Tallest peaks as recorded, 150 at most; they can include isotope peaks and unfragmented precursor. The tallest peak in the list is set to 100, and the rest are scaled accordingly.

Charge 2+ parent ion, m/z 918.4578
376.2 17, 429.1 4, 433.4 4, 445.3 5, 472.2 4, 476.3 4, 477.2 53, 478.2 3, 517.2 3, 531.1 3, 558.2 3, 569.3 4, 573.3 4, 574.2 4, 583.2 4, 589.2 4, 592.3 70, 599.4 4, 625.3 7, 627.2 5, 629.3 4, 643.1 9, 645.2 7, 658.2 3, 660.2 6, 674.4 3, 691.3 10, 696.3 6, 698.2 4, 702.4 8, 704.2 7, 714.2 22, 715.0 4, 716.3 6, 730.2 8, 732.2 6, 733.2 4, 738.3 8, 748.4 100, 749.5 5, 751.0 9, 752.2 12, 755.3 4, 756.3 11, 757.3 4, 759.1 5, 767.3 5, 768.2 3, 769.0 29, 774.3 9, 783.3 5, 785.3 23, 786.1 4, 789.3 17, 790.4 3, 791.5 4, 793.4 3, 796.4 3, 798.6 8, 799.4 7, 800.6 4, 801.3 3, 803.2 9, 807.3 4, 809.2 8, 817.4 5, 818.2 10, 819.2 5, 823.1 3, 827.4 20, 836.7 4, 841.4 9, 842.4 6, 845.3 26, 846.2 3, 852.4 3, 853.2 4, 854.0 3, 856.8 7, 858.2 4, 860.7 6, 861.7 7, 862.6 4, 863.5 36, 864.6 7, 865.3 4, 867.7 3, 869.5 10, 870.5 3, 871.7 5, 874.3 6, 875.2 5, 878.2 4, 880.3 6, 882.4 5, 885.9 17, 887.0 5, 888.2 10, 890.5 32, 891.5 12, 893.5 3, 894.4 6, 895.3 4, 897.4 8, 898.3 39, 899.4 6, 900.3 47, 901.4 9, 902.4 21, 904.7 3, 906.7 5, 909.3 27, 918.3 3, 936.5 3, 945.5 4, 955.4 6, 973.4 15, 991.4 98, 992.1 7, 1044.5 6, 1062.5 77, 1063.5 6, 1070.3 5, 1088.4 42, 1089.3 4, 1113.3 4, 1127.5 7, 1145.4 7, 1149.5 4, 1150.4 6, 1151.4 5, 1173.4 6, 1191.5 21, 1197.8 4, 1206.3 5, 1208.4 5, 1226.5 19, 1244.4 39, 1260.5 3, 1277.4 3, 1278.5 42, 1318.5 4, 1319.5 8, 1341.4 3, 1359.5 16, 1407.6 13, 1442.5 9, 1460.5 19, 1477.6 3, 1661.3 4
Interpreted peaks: 376.2 y1, 477.2 y2, 592.3 y3, 691.3 y4, 748.4 y5, 863.5 y6, 991.4 y8, 1062.5 y9, 1191.5 y10, 1278.5 y11, 1407.6 y12, 769.0 y13²⁺, 818.2 y14²⁺, 429.1 b4, 558.2 b5, 645.2 b6, 774.3 b7, 845.3 b8, 973.4 b10, 1088.4 b11, 1145.4 b12, 1244.4 b13, 1359.5 b14, 1460.5 b15, 674.4 y4-NH3, 902.4 y7-H2O, 1044.5 y9-H2O, 627.2 b6-H2O, 756.3 b7-H2O, 827.4 b8-H2O, 898.3 b9-H2O, 955.4 b10-H2O, 1070.3 b11-H2O, 1127.5 b12-H2O, 1226.5 b13-H2O, 1341.4 b14-H2O, 1442.5 b15-H2O, 909.3 prec-H2O²⁺, 478.2 y2 iso1, 749.5 y5 iso1, 846.2 b8 iso1, 864.6 y6 iso1, 899.4 b9-H2O iso1, 1063.5 y9 iso1, 1089.3 b11 iso1
Leading candidate: LSVEESEAAGDGVDTK(+229.16), 0.99
Mods: a TMT 6/10/11-plex tag on K16; Formula: C73[13C]4H127N18[15N]O32; Precursor error: +0.6 ppm; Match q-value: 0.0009; Taxon: Homo sapiens; Residues whose order the peaks leave open: L1-S2, A9-G10

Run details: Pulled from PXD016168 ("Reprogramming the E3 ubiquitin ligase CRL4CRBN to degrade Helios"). The sample analysed here came from Homo sapiens. Recorded for this sample: run type: fraction series; strain: Jurkat; material: cells; health: T-cell acute lymphoblastic leukemia cell line; time: 4 hours; tmt channels: vehicle (DMSO) x3, ALV1 1 µM, ALV2 1 µM; fraction: 1. enzyme=trypsin. MS instrument: Orbitrap Fusion Lumos | fragmentation: CID. MS2 resolution: low (0.5 m/z tolerance).